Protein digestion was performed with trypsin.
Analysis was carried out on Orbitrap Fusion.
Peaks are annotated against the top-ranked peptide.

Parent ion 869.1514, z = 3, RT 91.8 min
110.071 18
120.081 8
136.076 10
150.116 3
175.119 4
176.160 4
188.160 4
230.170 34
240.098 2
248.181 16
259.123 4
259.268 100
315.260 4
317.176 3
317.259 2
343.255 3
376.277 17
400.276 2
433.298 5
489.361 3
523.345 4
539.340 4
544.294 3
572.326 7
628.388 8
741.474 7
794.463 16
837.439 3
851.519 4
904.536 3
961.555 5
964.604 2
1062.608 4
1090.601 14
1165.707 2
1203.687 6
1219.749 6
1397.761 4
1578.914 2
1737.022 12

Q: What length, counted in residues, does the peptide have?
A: 20 residues.

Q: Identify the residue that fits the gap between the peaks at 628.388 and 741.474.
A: The spacing of 113.086 matches leucine or isoleucine (L/I), whose residue mass is 113.084.

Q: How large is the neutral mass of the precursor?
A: Neutral mass: 2604.432 Da; formula: (m/z − 1.00728) × 3.

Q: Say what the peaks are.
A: 376.277 = y1 +K(+229.16), 539.340 = y2 +Y, 794.463 = y5 +PSA, 400.276 = b2 +(+229.16)-GI, 628.388 = b4 +VE, 741.474 = b5 +L, 904.536 = b6 +Y, 961.555 = b7 +G, 1090.601 = b8 +E, 1203.687 = b9 +L, 1397.761 = b11 +HG, 1062.608 = a8, 110.071 = immonium H, 136.076 = immonium Y, 230.170 = cleaved tag

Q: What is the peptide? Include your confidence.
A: (+229.16)-GIVELYGELHGVSLDPSAYK(+229.16), probability 99%

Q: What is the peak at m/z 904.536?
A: That peak, m/z 904.536, is b6: the first 6 residues (GIVELY), charge 1+.